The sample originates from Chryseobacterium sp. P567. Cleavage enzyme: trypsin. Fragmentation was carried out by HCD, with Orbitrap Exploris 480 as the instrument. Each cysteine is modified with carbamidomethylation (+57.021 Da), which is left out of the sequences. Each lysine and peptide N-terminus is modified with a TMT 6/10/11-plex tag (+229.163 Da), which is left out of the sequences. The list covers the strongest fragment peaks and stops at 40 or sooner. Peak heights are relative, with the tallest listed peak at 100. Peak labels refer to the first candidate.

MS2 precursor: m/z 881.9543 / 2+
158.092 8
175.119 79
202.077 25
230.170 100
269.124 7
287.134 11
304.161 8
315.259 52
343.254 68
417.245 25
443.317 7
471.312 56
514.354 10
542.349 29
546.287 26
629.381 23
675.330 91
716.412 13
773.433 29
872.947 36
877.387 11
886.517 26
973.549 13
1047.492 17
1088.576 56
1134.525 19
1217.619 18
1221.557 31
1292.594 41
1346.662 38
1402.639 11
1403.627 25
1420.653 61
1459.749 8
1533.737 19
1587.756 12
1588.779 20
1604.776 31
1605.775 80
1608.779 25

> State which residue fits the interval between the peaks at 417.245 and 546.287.
With a residue mass of 129.043, glutamate (E) matches the gap of 129.042.

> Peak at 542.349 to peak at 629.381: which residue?
The difference is 87.032, which corresponds to serine (S), residue mass 87.032.

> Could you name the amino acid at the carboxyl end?
R, that is, arginine.

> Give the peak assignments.
* 158.09 = y1-17
* 175.12 = y1
* 230.17 = cleaved tag
* 287.13 = y2-17
* 304.16 = y2
* 315.26 = a1
* 343.25 = b1
* 417.25 = y3
* 443.32 = a2
* 471.31 = b2
* 514.35 = a3
* 542.35 = b3
* 546.29 = y4
* 629.38 = b4
* 675.33 = y5
* 716.41 = b5
* 773.43 = b6
* 872.95 = parent-18^2+
* 877.39 = y7
* 886.52 = b7
* 973.55 = b8
* 1047.49 = y9
* 1088.58 = b9
* 1134.53 = y10
* 1217.62 = b10
* 1221.56 = y11
* 1292.59 = y12
* 1346.66 = b11
* 1402.64 = y13-18
* 1403.63 = y13-17
* 1420.65 = y13
* 1459.75 = b12
* 1588.78 = b13

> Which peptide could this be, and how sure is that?
IQASSGLSDEEIER - 99%